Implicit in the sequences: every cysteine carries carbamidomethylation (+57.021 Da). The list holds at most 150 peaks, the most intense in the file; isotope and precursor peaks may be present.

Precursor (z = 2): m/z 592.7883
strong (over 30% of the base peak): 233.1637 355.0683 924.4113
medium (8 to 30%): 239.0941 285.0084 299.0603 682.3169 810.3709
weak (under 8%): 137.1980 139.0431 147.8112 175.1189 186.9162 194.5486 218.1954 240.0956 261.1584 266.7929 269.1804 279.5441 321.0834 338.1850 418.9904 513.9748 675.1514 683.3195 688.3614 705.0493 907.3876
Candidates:
1. LFNQSQEYR | near certain
Modified residues: none
Calculated monoisotopic mass: 1183.5622 Da
Precursor error: -0.1 ppm
Intensity explained: 43%
Bond coverage: 5 of 8
Order not shown by the fragments: L1-F2, S5-E7
Annotated peaks:
175.1189 y1
233.1637 a2
261.1584 b2
338.1850 y2
682.3169 y5
683.3195 y5 iso1
810.3709 y6
907.3876 y7-NH3
924.4113 y7

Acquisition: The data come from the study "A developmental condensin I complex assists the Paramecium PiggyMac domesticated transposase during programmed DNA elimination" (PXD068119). Species: Paramecium tetraurelia. The proteins underwent trypsin digestion. Mass spectrometer: timsTOF Pro 2.